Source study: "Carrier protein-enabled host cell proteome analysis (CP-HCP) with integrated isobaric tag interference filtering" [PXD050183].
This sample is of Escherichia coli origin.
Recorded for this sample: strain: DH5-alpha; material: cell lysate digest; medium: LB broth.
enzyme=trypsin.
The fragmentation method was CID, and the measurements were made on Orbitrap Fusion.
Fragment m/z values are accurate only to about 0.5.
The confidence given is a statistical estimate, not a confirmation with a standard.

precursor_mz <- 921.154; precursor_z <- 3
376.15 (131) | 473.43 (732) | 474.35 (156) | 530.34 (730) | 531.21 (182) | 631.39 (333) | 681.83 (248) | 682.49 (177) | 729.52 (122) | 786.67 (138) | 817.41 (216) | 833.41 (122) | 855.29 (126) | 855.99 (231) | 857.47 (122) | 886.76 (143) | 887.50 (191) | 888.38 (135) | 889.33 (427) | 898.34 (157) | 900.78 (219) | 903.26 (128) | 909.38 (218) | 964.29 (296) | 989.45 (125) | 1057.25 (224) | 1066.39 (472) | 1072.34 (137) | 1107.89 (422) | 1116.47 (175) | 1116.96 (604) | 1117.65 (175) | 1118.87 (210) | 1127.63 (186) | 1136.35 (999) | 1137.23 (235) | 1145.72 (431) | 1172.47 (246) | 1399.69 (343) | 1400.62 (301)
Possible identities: {"IELSSAQQTDVNLPYITADATGPK[+229.1629]": "90%"}
Modifications: a TMT 6/10/11-plex tag on K24 | Molecular formula: C118[13C]4H198N29[15N]O42 | Theoretical neutral mass: 2760.4384 Da | Matched intensity: 56% | Cleavages seen: 9 of 23 | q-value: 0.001 | Order not fixed by the main ion series: I1-Q8, T9-V11, N12-L13, P14-I16, T17-A18, D19-A20
Fragment matches:
376.15  y1
473.43  y2
530.34  y3
631.39  y4
817.41  y6
989.45  y8
681.83  y11 2+
857.47  b8
1172.47  b11
1399.69  b13
886.76  b16 2+
1066.39  b20 2+
786.67  y13-H2O 2+
1057.25  b20-H2O 2+
1136.35  b22-H2O 2+
729.52  b7 or y12-H2O 2+
1116.47  b21 2+ or y19 2+
474.35  y2 M+1
531.21  y3 M+1
1400.62  b13 M+1